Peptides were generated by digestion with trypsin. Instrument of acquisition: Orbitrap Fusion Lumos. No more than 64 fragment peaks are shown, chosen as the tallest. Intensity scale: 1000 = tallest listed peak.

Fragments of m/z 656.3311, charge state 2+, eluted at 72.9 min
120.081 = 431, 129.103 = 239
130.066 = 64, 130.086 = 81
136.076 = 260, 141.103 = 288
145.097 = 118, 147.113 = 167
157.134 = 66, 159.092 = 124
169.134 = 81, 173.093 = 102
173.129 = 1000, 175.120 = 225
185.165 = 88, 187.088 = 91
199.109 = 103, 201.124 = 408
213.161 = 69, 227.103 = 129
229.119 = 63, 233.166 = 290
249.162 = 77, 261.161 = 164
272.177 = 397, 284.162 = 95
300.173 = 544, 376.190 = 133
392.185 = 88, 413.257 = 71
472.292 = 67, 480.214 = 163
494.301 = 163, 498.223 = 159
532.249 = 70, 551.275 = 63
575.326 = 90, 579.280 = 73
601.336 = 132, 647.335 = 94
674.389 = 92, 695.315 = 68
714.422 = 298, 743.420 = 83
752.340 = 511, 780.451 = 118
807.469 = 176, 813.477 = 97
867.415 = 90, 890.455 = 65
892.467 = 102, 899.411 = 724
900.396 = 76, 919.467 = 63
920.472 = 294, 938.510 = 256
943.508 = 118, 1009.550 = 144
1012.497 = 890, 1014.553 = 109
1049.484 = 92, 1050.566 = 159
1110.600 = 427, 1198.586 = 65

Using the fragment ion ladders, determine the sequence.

Taking the precursor at m/z 656.3311 with its charge of 2+, we get a neutral mass of 1310.648 Da.

The y series is read from the C-terminus and starts from water plus a proton (19.018):
y1 175.120: +156.102 = R
y? 532.249: +357.129 = an unresolved gap
y? 695.315: +163.066 = Y
y? 752.340: +57.025 = G
y? 899.411: +147.071 = F
y? 1012.497: +113.086 = L/I
y? 1198.586: +186.089 = W
Gap from the last y ion to MH+: 113.07 = L/I

b series from the N-terminal end, starting value H+ (1.007):
b2 300.173: +299.166 = a gap that fits L/I + W (order open)
b3 413.257: +113.084 = L/I

From these steps alone: LWLFGY<gap 357.129>R. L = Leu or Ile.

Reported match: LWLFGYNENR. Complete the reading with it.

NEN weighs 357.128, for the gap of 357.129.
Whole peptide: calculated 1310.641 Da, measured 1310.648.

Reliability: 99%
Identified fragments: imm. F (120.081); imm. Y (136.076); imm. W (159.092); y1 (175.120); a2 (272.177); b2 (300.173); b3 (413.257); y4 (532.249); parent-H2O^2 (647.335); y5 (695.315); y6 (752.340); y7 (899.411); y8 (1012.497); y9 (1198.586)